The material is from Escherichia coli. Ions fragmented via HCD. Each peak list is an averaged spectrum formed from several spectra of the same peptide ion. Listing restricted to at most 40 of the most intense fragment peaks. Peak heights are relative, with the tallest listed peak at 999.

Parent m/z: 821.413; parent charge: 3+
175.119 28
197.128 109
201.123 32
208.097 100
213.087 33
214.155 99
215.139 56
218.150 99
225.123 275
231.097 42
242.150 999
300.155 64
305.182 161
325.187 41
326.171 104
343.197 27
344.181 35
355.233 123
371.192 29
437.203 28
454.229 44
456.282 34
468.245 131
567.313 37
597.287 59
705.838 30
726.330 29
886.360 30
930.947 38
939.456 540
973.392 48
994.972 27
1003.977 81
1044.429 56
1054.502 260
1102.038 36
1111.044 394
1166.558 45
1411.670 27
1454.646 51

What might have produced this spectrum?
LQLTEPGLRPALEASC(cam)EEYSAK, 99%

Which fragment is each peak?
242.150,b2
939.456,y17^2
1111.044,y20^2
225.123,b2-NH3
1054.502,y19^2
305.182,y3
468.245,y4
355.233,b3
197.128,LT-H2O internal
326.171,LTE-H2O internal
218.150,y2
214.155,a2
1003.977,y18^2
597.287,y5
1044.429,y9
215.139,LT internal
1454.646,y13
973.392,y8
1166.558,y21-NH3^2
231.097,TE internal
325.187,QLT-H2O internal
930.947,y17-NH3^2
567.313,b5-H2O
1102.038,y20-H2O^2
344.181,LTE internal
456.282,b4
213.087,TE-H2O internal
201.123,y2-NH3
886.360,y7
726.330,y6
343.197,QLT internal
994.972,y18-H2O^2

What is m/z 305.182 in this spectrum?
The signal at m/z 305.182 corresponds to y3, namely the last 3 residues (SAK), charge 1+.